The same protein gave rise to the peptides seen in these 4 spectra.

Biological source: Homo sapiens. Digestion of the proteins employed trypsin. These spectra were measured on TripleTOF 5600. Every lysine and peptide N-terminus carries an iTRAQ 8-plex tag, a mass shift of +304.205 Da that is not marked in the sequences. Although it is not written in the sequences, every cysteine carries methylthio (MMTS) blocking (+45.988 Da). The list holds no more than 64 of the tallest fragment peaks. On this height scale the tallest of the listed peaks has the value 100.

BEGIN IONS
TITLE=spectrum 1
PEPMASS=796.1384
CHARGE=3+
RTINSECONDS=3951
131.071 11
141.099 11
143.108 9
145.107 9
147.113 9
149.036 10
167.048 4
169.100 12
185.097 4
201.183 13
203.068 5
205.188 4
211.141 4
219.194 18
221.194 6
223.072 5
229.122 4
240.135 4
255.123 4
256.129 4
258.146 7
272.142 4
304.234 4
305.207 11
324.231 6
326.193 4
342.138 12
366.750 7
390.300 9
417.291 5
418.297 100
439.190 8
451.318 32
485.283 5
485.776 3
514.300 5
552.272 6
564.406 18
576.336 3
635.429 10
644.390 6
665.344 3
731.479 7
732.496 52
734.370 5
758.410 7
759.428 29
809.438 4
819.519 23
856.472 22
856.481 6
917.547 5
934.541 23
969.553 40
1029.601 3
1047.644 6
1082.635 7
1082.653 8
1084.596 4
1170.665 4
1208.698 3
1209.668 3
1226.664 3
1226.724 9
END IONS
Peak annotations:
- b1, 418.297
- y4, 732.496
- b6, 969.553
- y1, 451.318
- b4, 759.428
- y5, 819.519
- y6, 934.541
- b5, 856.472
- y2, 564.406
- y3, 635.429
- a1, 390.300
- y4^2+, 366.750
- b7, 1082.635
- int. LSG, 258.146
- y7, 1047.644
- b3, 644.390
- int. DS, 203.068
- int. LSG-H2O, 240.135
- int. SPA, 256.129
- b9-H2O, 1208.698
Peptide call: LPEDPLLSGLLDSPALK - near certain, 99%

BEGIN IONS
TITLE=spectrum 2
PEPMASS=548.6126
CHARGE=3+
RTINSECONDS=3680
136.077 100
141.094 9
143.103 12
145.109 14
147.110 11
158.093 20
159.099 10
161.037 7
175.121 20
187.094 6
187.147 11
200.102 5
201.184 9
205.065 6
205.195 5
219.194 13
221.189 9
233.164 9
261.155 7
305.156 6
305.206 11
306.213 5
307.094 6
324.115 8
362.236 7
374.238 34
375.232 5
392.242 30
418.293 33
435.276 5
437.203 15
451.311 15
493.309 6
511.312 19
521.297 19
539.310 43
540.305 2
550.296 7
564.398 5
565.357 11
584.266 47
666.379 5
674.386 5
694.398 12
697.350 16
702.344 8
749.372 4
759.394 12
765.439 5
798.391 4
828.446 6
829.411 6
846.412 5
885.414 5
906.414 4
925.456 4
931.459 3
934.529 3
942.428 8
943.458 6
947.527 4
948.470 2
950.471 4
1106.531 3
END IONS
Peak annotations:
- immonium Y, 136.077
- y4, 584.266
- b2, 539.310
- b1, 392.242
- y1-NH3, 158.093
- y1, 175.121
- b2-H2O, 521.297
- a2, 511.312
- y5, 697.350
- y3, 437.203
- b4, 759.394
- y2, 324.115
- a3, 674.386
- y6, 798.391
Peptide call: SFYGSTLFLCR - near certain, 99%

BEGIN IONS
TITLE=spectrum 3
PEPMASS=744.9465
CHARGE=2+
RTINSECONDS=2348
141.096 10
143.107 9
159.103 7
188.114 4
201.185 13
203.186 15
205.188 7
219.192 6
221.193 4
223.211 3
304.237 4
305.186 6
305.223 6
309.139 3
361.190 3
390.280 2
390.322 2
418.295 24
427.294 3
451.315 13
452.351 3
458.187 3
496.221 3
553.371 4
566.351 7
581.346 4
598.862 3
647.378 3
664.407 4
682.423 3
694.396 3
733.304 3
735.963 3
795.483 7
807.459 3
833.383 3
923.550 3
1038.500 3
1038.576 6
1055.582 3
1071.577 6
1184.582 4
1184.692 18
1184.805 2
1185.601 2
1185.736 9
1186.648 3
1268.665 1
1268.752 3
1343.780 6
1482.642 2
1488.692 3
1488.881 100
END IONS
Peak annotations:
- prec, 1488.881
- b1, 418.295
- y1, 451.315
- y2, 566.351
- b4, 795.483
- b6, 1038.576
- a2, 553.371
- b3-H2O, 664.407
- y3, 694.396
- b5, 923.550
Peptide call: LYTLQDK - very likely, 90%

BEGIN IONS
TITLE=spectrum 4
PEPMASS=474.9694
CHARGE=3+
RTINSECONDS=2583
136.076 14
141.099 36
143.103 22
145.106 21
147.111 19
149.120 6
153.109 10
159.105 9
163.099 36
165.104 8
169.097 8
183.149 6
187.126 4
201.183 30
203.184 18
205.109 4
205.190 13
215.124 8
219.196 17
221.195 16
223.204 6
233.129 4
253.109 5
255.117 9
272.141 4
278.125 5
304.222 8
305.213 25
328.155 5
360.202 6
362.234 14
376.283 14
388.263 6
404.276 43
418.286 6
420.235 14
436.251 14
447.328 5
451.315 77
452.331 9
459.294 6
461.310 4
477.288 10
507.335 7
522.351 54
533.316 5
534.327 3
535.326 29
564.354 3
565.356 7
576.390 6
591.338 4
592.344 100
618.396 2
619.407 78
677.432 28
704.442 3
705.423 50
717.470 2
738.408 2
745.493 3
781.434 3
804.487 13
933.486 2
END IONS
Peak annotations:
- b3, 592.344
- y3, 619.407
- y1, 451.315
- y2, 522.351
- b4, 705.423
- b1, 404.276
- b2, 535.326
- a4, 677.432
- whole tag, 305.213
- a1, 376.283
- b5, 804.487
- int. PA, 169.097
- a2, 507.335
- a3, 564.354
Peptide call: VMGLVPAK - near certain, 99%

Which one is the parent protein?
Fatty acid synthase (FASN, P49327).